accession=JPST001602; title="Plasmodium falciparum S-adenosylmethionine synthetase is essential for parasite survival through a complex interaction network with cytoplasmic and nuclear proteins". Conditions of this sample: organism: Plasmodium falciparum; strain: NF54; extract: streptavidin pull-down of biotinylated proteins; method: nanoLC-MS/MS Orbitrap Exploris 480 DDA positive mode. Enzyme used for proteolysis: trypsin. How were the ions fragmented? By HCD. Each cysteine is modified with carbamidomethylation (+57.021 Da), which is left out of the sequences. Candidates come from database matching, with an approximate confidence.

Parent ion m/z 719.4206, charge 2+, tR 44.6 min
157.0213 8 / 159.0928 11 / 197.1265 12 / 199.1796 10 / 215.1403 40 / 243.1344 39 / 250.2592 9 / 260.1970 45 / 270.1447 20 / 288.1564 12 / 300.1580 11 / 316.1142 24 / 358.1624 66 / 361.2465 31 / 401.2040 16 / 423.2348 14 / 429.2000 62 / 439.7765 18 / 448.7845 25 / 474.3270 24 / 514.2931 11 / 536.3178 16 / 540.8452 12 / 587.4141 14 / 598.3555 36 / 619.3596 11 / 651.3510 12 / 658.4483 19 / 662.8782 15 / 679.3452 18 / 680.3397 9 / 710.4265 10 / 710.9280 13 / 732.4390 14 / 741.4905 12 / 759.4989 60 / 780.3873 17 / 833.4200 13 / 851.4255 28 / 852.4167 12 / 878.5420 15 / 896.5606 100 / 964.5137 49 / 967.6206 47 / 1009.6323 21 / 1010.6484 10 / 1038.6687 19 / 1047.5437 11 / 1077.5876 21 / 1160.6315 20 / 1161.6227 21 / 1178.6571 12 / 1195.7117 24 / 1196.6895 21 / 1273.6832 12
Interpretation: IEDAIHTAILTLK - 70%; alternatively LEDAIHTAILTLK - 30%
Leucine and isoleucine cannot be told apart here.
What each peak is for the leading candidate: 260.20 (y2); 361.25 (y3); 474.33 (y4); 587.41 (y5); 658.45 (y6); 759.50 (y7); 896.56 (y8); 448.78 (y8²⁺); 1009.63 (y9); 540.85 (y10²⁺); 1195.71 (y11); 598.36 (y11²⁺); 662.88 (y12²⁺); 243.13 (b2); 358.16 (b3); 429.20 (b4); 679.35 (b6); 780.39 (b7); 851.43 (b8); 964.51 (b9); 1077.59 (b10); 1178.66 (b11); 741.49 (y7-H2O); 878.54 (y8-H2O); 439.78 (y8-H2O²⁺); 833.42 (b8-H2O); 1160.63 (b11-H2O); 215.14 (a2); 401.20 (a4); 651.35 (a6); 710.43 (precursor-H2O²⁺); 300.16 (int. DAI); 316.11 (int. EDA); 423.23 (int. AIHT); 710.93 (precursor-H2O²⁺ iso1)